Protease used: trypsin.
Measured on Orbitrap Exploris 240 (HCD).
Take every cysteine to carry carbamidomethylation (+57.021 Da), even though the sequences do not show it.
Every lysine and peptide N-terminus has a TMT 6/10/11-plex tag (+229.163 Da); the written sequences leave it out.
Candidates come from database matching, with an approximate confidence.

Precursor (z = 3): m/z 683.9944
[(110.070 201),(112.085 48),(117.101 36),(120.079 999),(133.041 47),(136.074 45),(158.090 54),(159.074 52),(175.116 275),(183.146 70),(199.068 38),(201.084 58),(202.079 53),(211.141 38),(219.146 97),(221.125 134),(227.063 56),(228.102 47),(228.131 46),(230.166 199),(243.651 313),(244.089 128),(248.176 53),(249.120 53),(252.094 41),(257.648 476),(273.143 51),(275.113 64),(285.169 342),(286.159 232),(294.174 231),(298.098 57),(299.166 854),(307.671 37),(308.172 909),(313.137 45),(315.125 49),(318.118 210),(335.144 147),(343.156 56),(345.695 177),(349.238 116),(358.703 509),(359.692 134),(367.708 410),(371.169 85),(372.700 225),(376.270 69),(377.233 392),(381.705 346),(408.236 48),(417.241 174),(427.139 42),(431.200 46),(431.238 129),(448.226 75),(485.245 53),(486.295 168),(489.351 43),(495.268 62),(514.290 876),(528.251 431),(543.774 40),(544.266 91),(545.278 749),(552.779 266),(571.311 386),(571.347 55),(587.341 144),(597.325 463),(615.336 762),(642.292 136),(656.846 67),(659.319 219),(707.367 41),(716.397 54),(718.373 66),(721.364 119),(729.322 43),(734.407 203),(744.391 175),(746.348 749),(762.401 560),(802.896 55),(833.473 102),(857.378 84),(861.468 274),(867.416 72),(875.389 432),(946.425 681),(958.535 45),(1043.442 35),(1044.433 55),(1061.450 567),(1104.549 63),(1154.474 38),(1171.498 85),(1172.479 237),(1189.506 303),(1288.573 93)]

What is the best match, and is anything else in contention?
FHTFVQDAESNPLCR (prob. 99%)

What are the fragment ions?
Imm-H at 110.07, Imm-R-NH3 at 112.09, Imm-F at 120.08, Imm-C(cam) at 133.04, y1-NH3 at 158.09, y1 at 175.12, internal PL-CO at 183.15, internal AE at 201.08, internal SN at 202.08, internal PL at 211.14, internal TF-CO at 221.13, internal VQ at 228.13, whole tag at 230.17, internal QD at 244.09, internal TF at 249.12, b2^2 at 257.65, y4^2 at 273.14, b3-H2O^2 at 299.17, b3^2 at 308.17, internal QDA at 315.13, y2-NH3 at 318.12, y2 at 335.14, internal VQD at 343.16, a1 at 349.24, internal PLC at 371.17, b4-H2O^2 at 372.70, b1 at 377.23, b4^2 at 381.71, y3-NH3 at 431.20, b5^2 at 431.24, y3 at 448.23, internal HTFV at 485.25, a2 at 486.30, b6^2 at 495.27, b2 at 514.29, y4-NH3 at 528.25, b7-H2O^2 at 543.77, b7-NH3^2 at 544.27, y4 at 545.28, b7^2 at 552.78, a3 at 587.34, b3-H2O at 597.33, b3 at 615.34, y5-NH3 at 642.29, y5 at 659.32, y6-NH3 at 729.32, a4 at 734.41, b4-H2O at 744.39, y6 at 746.35, b4 at 762.40, a5 at 833.47, y7-H2O at 857.38, b5 at 861.47, y7 at 875.39, y8 at 946.43, y9-H2O at 1043.44, y9-NH3 at 1044.43, y9 at 1061.45, b7 at 1104.55, y10-H2O at 1171.50, y10-NH3 at 1172.48, y10 at 1189.51, y11 at 1288.57